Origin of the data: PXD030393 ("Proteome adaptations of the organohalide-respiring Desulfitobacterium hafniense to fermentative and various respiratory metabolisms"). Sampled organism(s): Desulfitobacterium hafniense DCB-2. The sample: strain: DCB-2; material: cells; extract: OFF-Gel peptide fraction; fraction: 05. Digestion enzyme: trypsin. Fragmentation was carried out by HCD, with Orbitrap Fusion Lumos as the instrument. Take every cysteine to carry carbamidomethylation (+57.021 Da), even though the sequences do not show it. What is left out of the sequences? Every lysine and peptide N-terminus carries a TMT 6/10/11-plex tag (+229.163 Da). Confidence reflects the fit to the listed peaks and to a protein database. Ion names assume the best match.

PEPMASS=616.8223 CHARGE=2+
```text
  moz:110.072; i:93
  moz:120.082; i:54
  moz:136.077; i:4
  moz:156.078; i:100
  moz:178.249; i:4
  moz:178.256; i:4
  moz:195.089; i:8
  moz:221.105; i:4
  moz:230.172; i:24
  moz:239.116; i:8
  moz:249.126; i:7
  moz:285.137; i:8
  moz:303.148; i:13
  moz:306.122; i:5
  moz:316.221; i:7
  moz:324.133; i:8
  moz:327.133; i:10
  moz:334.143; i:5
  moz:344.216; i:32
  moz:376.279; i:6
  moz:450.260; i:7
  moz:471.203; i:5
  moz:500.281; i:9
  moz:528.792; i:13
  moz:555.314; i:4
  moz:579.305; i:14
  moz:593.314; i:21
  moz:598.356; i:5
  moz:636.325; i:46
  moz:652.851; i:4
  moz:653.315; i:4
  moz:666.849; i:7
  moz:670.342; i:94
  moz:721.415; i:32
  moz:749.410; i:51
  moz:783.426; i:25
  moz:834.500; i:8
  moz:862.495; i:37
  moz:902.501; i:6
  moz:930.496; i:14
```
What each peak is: 156.078 y1, 303.148 y2, 344.216 b1, 555.314 b3, 670.342 b4, 783.426 b5, 930.496 b6, 285.137 y2-H2O, 653.315 b4-NH3, 316.221 a1, 902.501 a6, 327.133 int PND, 110.072 imm(H), 120.082 imm(F), 230.172 tag ion
Interpretation: NPNDIFFH, 0.99
Modifications: only the fixed ones
Molecular formula: C55[13C]4H82N13[15N]O15
Theoretical neutral mass: 1231.6189 Da
Share of listed intensity explained: 60%
Bond coverage: 6 of 7
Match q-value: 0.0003
Protein match: Abortive phage infection protein C-terminal domain-containing protein (Dhaf_2826, B8FXD1)
Position in protein: 612-619
Taxon: Desulfitobacterium hafniense
Cleavage: one end was not made by the enzyme
Order taken from the database: P2-N3